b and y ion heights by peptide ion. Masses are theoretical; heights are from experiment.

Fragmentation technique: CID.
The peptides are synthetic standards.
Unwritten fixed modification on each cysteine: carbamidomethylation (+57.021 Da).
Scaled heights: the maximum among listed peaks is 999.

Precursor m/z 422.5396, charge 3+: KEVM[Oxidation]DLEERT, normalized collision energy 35
(120.066,2) = y(1)
(129.576,18) = b(2)^2+
(138.587,1) = y(2)^2+
(179.110,1) = b(3)^2+
(276.167,36) = y(2)
(324.172,1) = y(5)^2+
(357.213,57) = b(3)
(381.685,45) = y(6)^2+
(405.209,438) = y(3)
(455.203,32) = y(7)^2+
(495.726,29) = b(8)^2+
(504.249,82) = b(4)
(534.252,999) = y(4)
(569.258,19) = y(9)^2+
(573.777,85) = b(9)^2+
(619.276,487) = b(5)
(647.336,16) = y(5)
(732.360,80) = b(6)
(762.363,23) = y(6)
(861.402,5) = b(7)
(909.398,1) = y(7)
(990.445,1) = b(8)

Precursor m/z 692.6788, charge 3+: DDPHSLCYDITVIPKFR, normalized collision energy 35
(231.061,16) = b(2)
(233.090,9) = b(4)^2+
(274.171,81) = y(4)^2+
(322.187,50) = y(2)
(328.114,15) = b(3)
(330.713,64) = y(5)^2+
(333.148,11) = b(6)^2+
(380.247,36) = y(6)^2+
(413.163,21) = b(7)^2+
(430.771,81) = y(7)^2+
(450.282,36) = y(3)
(465.173,84) = b(4)
(487.313,232) = y(8)^2+
(494.695,19) = b(8)^2+
(544.827,137) = y(9)^2+
(547.335,999) = y(4)
(552.205,234) = b(5)
(552.209,234) = b(9)^2+
(608.751,84) = b(10)^2+
(626.358,111) = y(10)^2+
(659.274,207) = b(11)^2+
(660.419,617) = y(5)
(665.289,193) = b(6)
(708.809,58) = b(12)^2+
(759.488,288) = y(6)
(762.916,240) = y(12)^2+
(765.351,37) = b(13)^2+
(806.432,928) = y(13)^2+
(813.877,24) = b(14)^2+
(825.320,61) = b(7)
(860.535,368) = y(7)
(874.961,244) = y(14)^2+
(923.488,144) = y(15)^2+
(951.459,76) = b(16)^2+
(973.619,61) = y(8)
(981.001,13) = y(16)^2+
(988.383,57) = b(8)
(1088.646,42) = y(9)
(1103.410,143) = b(9)
(1216.494,56) = b(10)
(1251.710,4) = y(10)
(1317.542,20) = b(11)
(1416.610,26) = b(12)
(1529.694,10) = b(13)

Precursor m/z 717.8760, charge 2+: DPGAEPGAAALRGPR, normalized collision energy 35
(213.087,1) = b(2)
(270.108,1) = b(3)
(272.172,1) = y(2)
(329.193,1) = y(3)
(341.146,1) = b(4)
(470.188,2) = b(5)
(483.286,43) = y(10)^2+
(485.294,1) = y(4)
(547.807,1) = y(11)^2+
(567.241,1) = b(6)
(582.294,1) = b(13)^2+
(583.325,1) = y(12)^2+
(598.378,1) = y(5)
(611.836,27) = y(13)^2+
(624.262,1) = b(7)
(630.820,1) = b(14)^2+
(660.363,999) = y(14)^2+
(669.415,1) = y(6)
(695.299,1) = b(8)
(740.453,1) = y(7)
(766.337,1) = b(9)
(811.490,1) = y(8)
(837.374,1) = b(10)
(950.458,1) = b(11)
(965.564,6) = y(10)
(1094.607,1) = y(11)
(1106.559,1) = b(12)
(1163.580,1) = b(13)
(1165.644,1) = y(12)
(1222.665,1) = y(13)
(1260.633,1) = b(14)

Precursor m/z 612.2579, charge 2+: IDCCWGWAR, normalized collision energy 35
(175.119,14) = y(1)
(229.118,52) = b(2)
(245.132,3) = y(4)^2+
(246.156,162) = y(2)
(338.172,1) = y(5)^2+
(389.149,103) = b(3)
(418.187,5) = y(6)^2+
(432.235,143) = y(3)
(489.257,480) = y(4)
(498.202,999) = y(7)^2+
(549.180,74) = b(4)
(555.716,120) = y(8)^2+
(675.336,270) = y(5)
(735.259,111) = b(5)
(792.280,61) = b(6)
(835.367,263) = y(6)
(978.360,116) = b(7)
(995.397,209) = y(7)
(1049.397,74) = b(8)
(1110.424,108) = y(8)

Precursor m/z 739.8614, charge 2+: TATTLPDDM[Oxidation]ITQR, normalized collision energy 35
(274.140,6) = b(3)
(303.178,8) = y(2)
(375.187,9) = b(4)
(390.189,2) = y(6)^2+
(404.225,22) = y(3)
(447.703,1) = y(7)^2+
(488.271,135) = b(5)
(496.229,43) = y(8)^2+
(517.309,10) = y(4)
(552.771,25) = y(9)^2+
(585.324,4) = b(6)
(603.295,16) = y(10)^2+
(653.819,180) = y(11)^2+
(664.345,14) = y(5)
(689.338,3) = y(12)^2+
(700.351,5) = b(7)
(779.372,16) = y(6)
(815.378,6) = b(8)
(894.399,11) = y(7)
(962.414,3) = b(9)
(991.451,999) = y(8)
(1075.498,12) = b(10)
(1104.535,42) = y(9)
(1176.545,6) = b(11)
(1205.583,16) = y(10)
(1304.604,8) = b(12)
(1306.631,4) = y(11)

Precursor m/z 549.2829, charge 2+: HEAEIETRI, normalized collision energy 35
(234.098,1) = b(4)^2+
(267.109,444) = b(2)
(288.203,15) = y(2)
(316.192,1) = y(5)^2+
(338.146,53) = b(3)
(355.161,3) = b(6)^2+
(389.251,420) = y(3)
(416.232,1) = y(7)^2+
(467.188,127) = b(4)
(480.753,2) = y(8)^2+
(483.736,184) = b(8)^2+
(518.293,154) = y(4)
(580.273,72) = b(5)
(631.377,193) = y(5)
(709.315,265) = b(6)
(760.420,194) = y(6)
(810.363,12) = b(7)
(831.457,999) = y(7)
(960.500,343) = y(8)
(966.464,3) = b(8)

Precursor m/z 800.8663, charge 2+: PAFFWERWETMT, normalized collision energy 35
(251.106,26) = y(2)
(316.166,80) = b(3)
(352.154,32) = y(3)
(412.192,3) = y(6)^2+
(463.234,66) = b(4)
(476.713,3) = y(7)^2+
(481.196,15) = y(4)
(569.753,3) = y(8)^2+
(643.287,10) = y(9)^2+
(649.313,96) = b(5)
(667.276,686) = y(5)
(675.817,999) = b(10)^2+
(716.821,13) = y(10)^2+
(741.337,462) = b(11)^2+
(752.340,19) = y(11)^2+
(778.356,141) = b(6)
(823.377,133) = y(6)
(934.457,146) = b(7)
(952.419,139) = y(7)
(1120.536,135) = b(8)
(1138.499,184) = y(8)
(1249.579,329) = b(9)
(1285.567,89) = y(9)
(1350.627,189) = b(10)
(1432.635,73) = y(10)
(1481.667,13) = b(11)
(1503.673,14) = y(11)

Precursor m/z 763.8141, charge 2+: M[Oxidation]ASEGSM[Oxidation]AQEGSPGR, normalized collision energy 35
(219.080,52) = b(2)
(232.140,19) = y(2)
(306.112,32) = b(3)
(329.193,999) = y(3)
(365.678,8) = y(7)^2+
(416.225,196) = y(4)
(435.154,69) = b(4)
(473.247,618) = y(5)
(492.176,30) = b(5)
(518.230,12) = y(10)^2+
(546.741,39) = y(11)^2+
(579.208,24) = b(6)
(602.289,609) = y(6)
(611.262,20) = y(12)^2+
(654.778,289) = y(13)^2+
(690.296,102) = y(14)^2+
(726.243,110) = b(7)
(730.348,265) = y(7)
(797.280,68) = b(8)
(801.385,355) = y(8)
(925.339,225) = b(9)
(948.420,164) = y(9)
(1035.452,172) = y(10)
(1054.382,300) = b(10)
(1092.474,587) = y(11)
(1111.403,120) = b(11)
(1198.435,742) = b(12)
(1221.516,280) = y(12)
(1295.488,13) = b(13)
(1308.548,199) = y(13)
(1352.509,86) = b(14)

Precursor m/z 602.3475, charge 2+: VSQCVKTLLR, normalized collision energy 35
(175.119,37) = y(1)
(187.108,14) = b(2)
(288.203,82) = y(2)
(315.166,20) = b(3)
(365.253,16) = y(6)^2+
(401.287,110) = y(3)
(402.208,17) = b(7)^2+
(445.268,115) = y(7)^2+
(475.197,104) = b(4)
(502.335,422) = y(4)
(509.297,293) = y(8)^2+
(515.292,11) = b(9)^2+
(552.813,999) = y(9)^2+
(574.265,157) = b(5)
(630.430,421) = y(5)
(702.360,38) = b(6)
(729.498,277) = y(6)
(803.408,51) = b(7)
(889.529,377) = y(7)
(916.492,65) = b(8)
(1017.587,108) = y(8)
(1029.576,114) = b(9)
(1104.619,21) = y(9)

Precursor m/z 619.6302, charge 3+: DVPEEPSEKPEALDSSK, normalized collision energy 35
(215.103,44) = b(2)
(234.145,1) = y(2)
(310.666,1) = y(6)^2+
(312.155,2) = b(3)
(321.177,4) = y(3)
(375.187,1) = y(7)^2+
(423.714,9) = y(8)^2+
(436.204,1) = y(4)
(441.198,3) = b(4)
(487.761,5) = y(9)^2+
(506.235,2) = b(9)^2+
(552.283,9) = y(10)^2+
(570.241,14) = b(5)
(595.799,1) = y(11)^2+
(620.325,1) = y(6)
(644.325,49) = y(12)^2+
(654.801,1) = b(12)^2+
(667.293,1) = b(6)
(708.846,33) = y(13)^2+
(749.368,1) = y(7)
(754.325,1) = b(7)
(768.857,1) = b(14)^2+
(773.368,17) = y(14)^2+
(821.894,999) = y(15)^2+
(846.420,7) = y(8)
(855.889,1) = b(16)^2+
(883.368,4) = b(8)
(974.515,1) = y(9)
(1011.463,2) = b(9)

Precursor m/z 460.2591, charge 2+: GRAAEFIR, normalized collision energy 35
(175.119,575) = y(1)
(214.130,201) = b(2)
(243.127,4) = b(5)^2+
(285.167,34) = b(3)
(288.203,88) = y(2)
(316.661,52) = b(6)^2+
(318.179,2) = y(5)^2+
(353.698,3) = y(6)^2+
(356.204,114) = b(4)
(373.203,17) = b(7)^2+
(431.748,73) = y(7)^2+
(435.271,877) = y(3)
(485.247,728) = b(5)
(564.314,216) = y(4)
(632.315,699) = b(6)
(635.351,351) = y(5)
(706.388,999) = y(6)
(745.399,799) = b(7)

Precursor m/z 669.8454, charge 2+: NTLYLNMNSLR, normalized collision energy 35
(216.098,128) = b(2)
(288.203,54) = y(2)
(329.182,255) = b(3)
(375.235,130) = y(3)
(424.226,21) = y(7)^2+
(489.278,243) = y(4)
(492.245,253) = b(4)
(505.758,22) = y(8)^2+
(562.300,240) = y(9)^2+
(605.329,211) = b(5)
(612.824,51) = y(10)^2+
(620.318,197) = y(5)
(719.372,68) = b(6)
(734.361,672) = y(6)
(847.445,790) = y(7)
(850.413,90) = b(7)
(964.456,56) = b(8)
(1010.509,999) = y(8)
(1051.488,43) = b(9)
(1123.593,304) = y(9)
(1164.572,45) = b(10)
(1224.641,2) = y(10)

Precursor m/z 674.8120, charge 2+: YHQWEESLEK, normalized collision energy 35
(276.155,29) = y(2)
(301.130,957) = b(2)
(303.161,4) = y(5)^2+
(367.682,2) = y(6)^2+
(389.239,20) = y(3)
(429.188,309) = b(3)
(460.722,1) = y(7)^2+
(476.271,152) = y(4)
(524.751,10) = y(8)^2+
(537.238,5) = b(8)^2+
(593.280,664) = y(9)^2+
(601.759,5) = b(9)^2+
(605.314,124) = y(5)
(615.267,58) = b(4)
(734.357,167) = y(6)
(744.310,71) = b(5)
(873.353,101) = b(6)
(920.436,695) = y(7)
(960.385,26) = b(7)
(1048.495,999) = y(8)
(1073.469,47) = b(8)
(1185.553,20) = y(9)
(1202.511,102) = b(9)

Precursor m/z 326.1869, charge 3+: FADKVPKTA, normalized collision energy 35
(160.102,1) = y(3)^2+
(191.103,122) = y(2)
(208.629,246) = y(4)^2+
(219.113,115) = b(2)
(231.621,40) = b(4)^2+
(258.163,130) = y(5)^2+
(281.155,300) = b(5)^2+
(319.198,18) = y(3)
(334.140,23) = b(3)
(379.724,448) = y(7)^2+
(393.729,16) = b(7)^2+
(415.243,470) = y(8)^2+
(416.250,999) = y(4)
(444.253,54) = b(8)^2+
(462.235,143) = b(4)
(515.319,28) = y(5)
(561.303,56) = b(5)
(643.414,1) = y(6)
(658.356,1) = b(6)